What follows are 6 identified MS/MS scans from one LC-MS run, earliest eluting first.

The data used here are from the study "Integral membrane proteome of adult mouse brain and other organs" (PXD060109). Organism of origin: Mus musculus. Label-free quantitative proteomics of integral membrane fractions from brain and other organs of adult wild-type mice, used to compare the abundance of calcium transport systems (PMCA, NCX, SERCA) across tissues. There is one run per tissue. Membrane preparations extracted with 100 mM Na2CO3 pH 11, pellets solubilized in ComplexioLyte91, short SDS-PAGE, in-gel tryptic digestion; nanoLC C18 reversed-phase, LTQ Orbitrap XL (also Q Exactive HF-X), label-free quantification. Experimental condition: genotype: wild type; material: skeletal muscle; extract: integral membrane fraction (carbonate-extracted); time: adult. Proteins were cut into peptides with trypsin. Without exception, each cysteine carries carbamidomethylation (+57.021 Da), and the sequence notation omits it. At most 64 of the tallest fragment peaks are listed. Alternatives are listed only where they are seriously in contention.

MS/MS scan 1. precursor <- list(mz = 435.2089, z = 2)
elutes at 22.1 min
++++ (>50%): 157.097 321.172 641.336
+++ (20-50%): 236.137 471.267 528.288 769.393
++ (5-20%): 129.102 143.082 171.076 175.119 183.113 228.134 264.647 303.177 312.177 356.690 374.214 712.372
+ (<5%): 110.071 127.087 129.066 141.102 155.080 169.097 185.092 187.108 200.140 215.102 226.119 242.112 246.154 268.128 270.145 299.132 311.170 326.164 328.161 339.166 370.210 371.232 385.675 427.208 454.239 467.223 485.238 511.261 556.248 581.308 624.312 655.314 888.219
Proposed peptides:
1) VDVEDHR (0.90)
Explained intensity: 6%; Residues the ladder does not order: none
Labelled peaks:
- 175.12: y1
- 312.18: y2
- 427.21: y3
- 556.25: y4
- 655.31: y5
- 328.16: y5++
- 385.68: y6++
- 215.10: b2
- 187.11: a2
- 110.07: immonium H

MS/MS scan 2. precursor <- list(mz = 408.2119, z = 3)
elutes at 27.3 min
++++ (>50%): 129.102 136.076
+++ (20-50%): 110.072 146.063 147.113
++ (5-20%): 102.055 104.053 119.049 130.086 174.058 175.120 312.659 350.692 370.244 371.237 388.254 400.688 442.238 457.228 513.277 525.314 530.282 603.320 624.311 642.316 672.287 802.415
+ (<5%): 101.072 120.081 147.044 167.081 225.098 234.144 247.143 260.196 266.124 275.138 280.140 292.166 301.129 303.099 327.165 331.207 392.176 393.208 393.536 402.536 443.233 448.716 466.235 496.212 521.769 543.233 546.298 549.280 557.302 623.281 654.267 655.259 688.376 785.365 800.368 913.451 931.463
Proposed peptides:
1) YKENYHQIK (0.99)
Explained intensity: 60%; Species: Mus musculus; Residues the ladder does not order: none
Labelled peaks:
- 147.11: y1
- 260.20: y2
- 388.25: y3
- 525.31: y4
- 688.38: y5
- 802.42: y6
- 931.46: y7
- 466.24: y7++
- 530.28: y8++
- 292.17: b2
- 129.10: y1-H2O
- 130.09: y1-NH3
- 370.24: y3-H2O
- 913.45: y7-H2O
- 457.23: y7-H2O++
- 521.77: y8-NH3++
- 275.14: b2-NH3
- 402.54: parent-NH3+++
- 266.12: int(HQ)
- 301.13: int(YH)
- 543.23: int(NYHQ)
- 101.07: immonium Q
- 102.06: immonium E
- 110.07: immonium H
- 136.08: immonium Y

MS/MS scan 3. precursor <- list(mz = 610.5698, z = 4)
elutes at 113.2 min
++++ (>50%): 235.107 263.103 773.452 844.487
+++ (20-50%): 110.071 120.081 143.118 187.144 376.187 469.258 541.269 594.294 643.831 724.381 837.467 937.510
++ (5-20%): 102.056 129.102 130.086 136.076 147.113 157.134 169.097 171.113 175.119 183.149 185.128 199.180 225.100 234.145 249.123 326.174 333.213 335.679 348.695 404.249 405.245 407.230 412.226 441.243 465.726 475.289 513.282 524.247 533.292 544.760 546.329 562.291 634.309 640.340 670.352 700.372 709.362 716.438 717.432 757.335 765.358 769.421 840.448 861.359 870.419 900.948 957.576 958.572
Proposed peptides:
1) GIPLDQSSELLVVVKDHETM(ox)GR (0.90)
Explained intensity: 14%; Species: Mus musculus; Residues the ladder does not order: G1-I2, P3-L10, V14-K15, D16-G21
Labelled peaks:
- 175.12: y1
- 861.36: y7
- 544.76: y9++
- 594.29: y10++
- 643.83: y11++
- 700.37: y12++
- 171.11: b2
- 562.29: y10-CH4SO++
- 143.12: a2
- 102.06: immonium E
- 110.07: immonium H
Likely interfering peptide: DFLAGGIAAAVSK, charge 2, m/z 610.34; its peaks: y1 147.11, y2 234.15, b2 263.10, y3 333.21, b3 376.19, y4 404.25, y5 475.29, y9 773.45, y10 844.49, y11 957.58

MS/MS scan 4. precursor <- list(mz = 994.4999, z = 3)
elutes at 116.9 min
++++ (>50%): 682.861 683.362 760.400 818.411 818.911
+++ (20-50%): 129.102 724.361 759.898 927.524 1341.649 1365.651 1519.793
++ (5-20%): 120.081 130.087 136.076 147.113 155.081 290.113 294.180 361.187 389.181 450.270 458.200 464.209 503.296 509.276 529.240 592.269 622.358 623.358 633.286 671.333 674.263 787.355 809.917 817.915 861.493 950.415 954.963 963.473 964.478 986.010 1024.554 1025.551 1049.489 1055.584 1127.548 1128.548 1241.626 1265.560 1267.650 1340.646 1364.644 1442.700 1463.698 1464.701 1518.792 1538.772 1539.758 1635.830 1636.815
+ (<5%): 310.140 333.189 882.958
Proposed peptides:
1) AACYAHLYVTDVVPGPPDGAPEVVAVTGR (0.90)
Explained intensity: 46%; Species: Mus musculus; Residues the ladder does not order: A1-H6, T10-D11, P14-G15, P17-D18, G19-A20, P21-V24, A25-V26, T27-R29
Labelled peaks:
- 333.19: y3
- 503.30: y5
- 927.52: y9
- 1055.58: y11
- 1267.65: y13
- 682.86: y14++
- 1518.79: y16
- 759.90: y16++
- 674.26: b6
- 787.36: b7
- 950.42: b8
- 1049.49: b9
- 1265.56: b11
- 633.29: b11++
- 1364.64: b12
- 1463.70: b13
- 310.14: int(PPD)
- 136.08: immonium Y
- 683.36: y14++ 13C
- 760.40: y16++ 13C
- 1365.65: b12 13C
- 1464.70: b13 13C
- 1519.79: y16 13C

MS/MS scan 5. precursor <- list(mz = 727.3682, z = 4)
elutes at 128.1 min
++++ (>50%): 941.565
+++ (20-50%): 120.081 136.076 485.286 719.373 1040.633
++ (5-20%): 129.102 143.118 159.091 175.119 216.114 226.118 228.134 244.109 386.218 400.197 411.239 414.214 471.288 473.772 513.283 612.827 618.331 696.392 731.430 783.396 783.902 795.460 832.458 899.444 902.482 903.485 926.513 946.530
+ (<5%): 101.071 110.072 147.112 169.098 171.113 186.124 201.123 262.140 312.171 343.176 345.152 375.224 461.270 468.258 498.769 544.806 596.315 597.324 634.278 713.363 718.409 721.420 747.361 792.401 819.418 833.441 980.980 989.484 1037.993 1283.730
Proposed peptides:
1) GKAEAHFSLIHYAGTVDYNITGWLDK (0.90)
Explained intensity: 32%; Species: Mus musculus; Residues the ladder does not order: G1-K2, A3-H11, Y12-A13, G14-T15, V16-D17, G22-W23
Labelled peaks:
- 147.11: y1
- 262.14: y2
- 375.22: y3
- 618.33: y5
- 719.37: y6
- 832.46: y7
- 186.12: b2
- 596.32: b11++
- 713.36: b13++
- 792.40: b15++
- 899.44: b17++
- 980.98: b18++
- 1037.99: b19++
- 129.10: y1-H2O
- 169.10: b2-NH3
- 120.08: b3-H2O++
- 783.40: b15-H2O++
- 783.90: b15-NH3++
- 345.15: int(TGW)
- 110.07: immonium H
- 136.08: immonium Y
- 159.09: immonium W
Likely interfering peptide: GIGWVPIGSLEVVK, charge 2, m/z 727.42; its peaks: b2 171.11, b3 228.13, b4 414.21, b5 513.28, y7 731.43, y9 941.57, y10 1040.63, y12 1283.73

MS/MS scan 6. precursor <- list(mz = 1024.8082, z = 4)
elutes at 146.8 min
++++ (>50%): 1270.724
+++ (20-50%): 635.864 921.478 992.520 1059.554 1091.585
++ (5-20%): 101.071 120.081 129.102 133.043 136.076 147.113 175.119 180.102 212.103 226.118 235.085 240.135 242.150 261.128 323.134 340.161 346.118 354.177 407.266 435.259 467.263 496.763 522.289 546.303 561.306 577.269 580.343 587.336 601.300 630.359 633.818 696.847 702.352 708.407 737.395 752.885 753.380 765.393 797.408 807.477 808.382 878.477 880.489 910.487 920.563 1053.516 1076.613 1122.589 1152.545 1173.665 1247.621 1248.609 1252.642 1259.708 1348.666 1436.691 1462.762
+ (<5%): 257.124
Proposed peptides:
1) GVDHLTNAIAVCGQPQQLLQVLQQTLPPPVFQMLLTK (0.90)
Explained intensity: 57%; Species: Mus musculus; Residues the ladder does not order: G1-A8, C12-Q14, P15-L26, P29-V30, F31-T36
Labelled peaks:
- 147.11: y1
- 880.49: y7
- 1076.61: y9
- 1173.67: y10
- 587.34: y10++
- 1270.72: y11
- 635.86: y11++
- 808.38: b8
- 921.48: b9
- 992.52: b10
- 496.76: b10++
- 1091.59: b11
- 546.30: b11++
- 1436.69: b14
- 129.10: a2
- 226.12: int(QP)
- 242.15: int(QL)
- 257.12: int(QQ)
- 346.12: int(CGQ)
- 354.18: int(QPQ)
- 467.26: int(PQQL)
- 580.34: int(PQQLL)
- 708.41: int(PQQLLQ)
- 101.07: immonium Q
- 120.08: immonium F
- 133.04: immonium C(cam)